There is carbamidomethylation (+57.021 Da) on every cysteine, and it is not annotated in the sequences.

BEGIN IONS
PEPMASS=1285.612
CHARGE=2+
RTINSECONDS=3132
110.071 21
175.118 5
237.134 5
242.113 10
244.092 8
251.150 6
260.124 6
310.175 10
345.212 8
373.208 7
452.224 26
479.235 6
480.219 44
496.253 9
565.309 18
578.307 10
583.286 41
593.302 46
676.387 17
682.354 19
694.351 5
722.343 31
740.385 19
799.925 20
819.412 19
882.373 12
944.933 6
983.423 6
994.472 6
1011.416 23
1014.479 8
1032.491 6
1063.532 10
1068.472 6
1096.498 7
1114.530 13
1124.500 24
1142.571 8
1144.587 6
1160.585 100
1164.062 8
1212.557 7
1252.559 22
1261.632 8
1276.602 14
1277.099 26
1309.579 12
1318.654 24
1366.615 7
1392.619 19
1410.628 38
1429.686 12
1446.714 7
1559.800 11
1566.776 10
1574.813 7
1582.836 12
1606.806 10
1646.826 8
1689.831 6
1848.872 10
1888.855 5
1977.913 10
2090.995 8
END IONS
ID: GADVHLECELQGTPPFHVSWYK
How sure: very strong
PTMs: only the fixed ones
Monoisotopic mass: 2569.2060 Da
Backbone bonds with an ion: 18 of 21
Protein: Titin (TTN, Q8WZ42)
Order not shown by the fragments: G1-D3, P15-F16
Fragment annotation:
y9 1160.585
b6 593.302
b5 480.219
y4 583.286
b13 1410.628
b7 722.343
a5 452.224
precursor-NH3(2+) 1277.099
b10 1124.500
y11 1318.654
b9 1011.416
b11 1252.559
Imm-H 110.071
b13-H2O 1392.619
y5 682.354
y6 819.412
a6 565.309
precursor-H2O(2+) 1276.602
y18(2+) 1114.530
b8 882.373
b12 1309.579
y12-NH3 1429.686
y13 1559.800
y16 1977.913
y15 1848.872
int PPFHV 578.307
y8 1063.532
y2 310.175
y3 496.253
y17 2090.995
y10 1261.632
y19(2+) 1164.062
b3 244.092
y9-H2O 1142.571
b21(2+) 1212.557
y12 1446.714
int PPFH 479.235
b17(2+) 944.933
b18(2+) 994.472
a9 983.423
int HL 251.150
a7 694.351
int VH 237.134
b17 1888.855

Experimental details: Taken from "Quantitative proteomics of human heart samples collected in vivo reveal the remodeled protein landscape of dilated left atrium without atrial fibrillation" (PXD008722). The origin of the sample is Homo sapiens. The sample: material: right atrium biopsy; clinical group: mitral valve regurgitation; fraction: 12. Peptides were produced with trypsin as the protease. These are HCD spectra acquired on Q Exactive.